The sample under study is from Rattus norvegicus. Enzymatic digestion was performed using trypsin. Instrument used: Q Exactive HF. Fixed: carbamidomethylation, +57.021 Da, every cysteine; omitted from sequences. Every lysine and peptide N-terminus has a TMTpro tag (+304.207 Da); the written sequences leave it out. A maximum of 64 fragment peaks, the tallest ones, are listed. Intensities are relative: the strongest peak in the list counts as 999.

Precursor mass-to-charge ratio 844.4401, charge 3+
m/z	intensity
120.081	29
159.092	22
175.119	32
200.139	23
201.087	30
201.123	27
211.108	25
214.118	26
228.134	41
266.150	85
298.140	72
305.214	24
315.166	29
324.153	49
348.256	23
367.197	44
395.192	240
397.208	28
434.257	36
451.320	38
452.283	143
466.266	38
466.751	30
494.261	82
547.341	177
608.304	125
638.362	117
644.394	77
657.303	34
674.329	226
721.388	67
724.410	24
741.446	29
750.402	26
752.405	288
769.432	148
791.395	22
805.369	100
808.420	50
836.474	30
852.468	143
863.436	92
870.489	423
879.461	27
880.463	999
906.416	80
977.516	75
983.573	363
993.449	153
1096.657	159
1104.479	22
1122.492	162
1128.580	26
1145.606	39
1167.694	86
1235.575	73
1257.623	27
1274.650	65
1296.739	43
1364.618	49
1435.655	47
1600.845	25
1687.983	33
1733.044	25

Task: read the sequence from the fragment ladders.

At charge 3+, a precursor m/z of 844.4401 gives a neutral mass of 2530.298 Da.

With water plus a proton (19.018) as the starting point, the y ladder from the C-terminus reads:
y1 175.119: +156.101 = R
y(n) 674.329: +499.210 = a stretch that the mass alone does not identify
y(n) 805.369: +131.040 = M
y(n) 906.416: +101.047 = T
y(n) 993.449: +87.033 = S
y(n) 1122.492: +129.043 = E
y(n) 1235.575: +113.083 = L/I
y(n) 1364.618: +129.043 = E
y(n) 1435.655: +71.037 = A
Gap between the last y ion and the whole peptide (MH+): 1095.65 = a stretch that the mass alone does not identify

b ions in order from the N-terminus, measured from a proton (1.007):
b1 434.257: +433.250 = E with the terminal +304.21
b2 547.341: +113.084 = L/I
b3 644.394: +97.053 = P
b4 741.446: +97.052 = P
b5 870.489: +129.043 = E
b6 983.573: +113.084 = L/I
b7 1096.657: +113.084 = L/I
b8 1167.694: +71.037 = A
b9 1296.739: +129.045 = E

Putting the steps together: ELPPELLAELESTM<gap 499.210>R. This is not a full sequence. Any L could be I.

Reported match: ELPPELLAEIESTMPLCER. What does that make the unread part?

PLC[+57.0215]E weighs 499.210, for the gap of 499.210.
The whole peptide comes to 2530.298 Da, against 2530.298 measured.

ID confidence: secure
Peak identities: y1 = 175.12, int(AE) = 201.09, tag ion = 305.21, int(PPE) = 324.15, b1 = 434.26, b2 = 547.34, b3 = 644.39, y5-NH3 = 657.30, y5 = 674.33, b4 = 741.45, y6 = 805.37, b5 = 870.49, y7 = 906.42, b6 = 983.57, y8 = 993.45, b7 = 1096.66, y9-H2O = 1104.48, y9 = 1122.49, b8 = 1167.69, y10 = 1235.58, b9 = 1296.74, y11 = 1364.62, y12 = 1435.66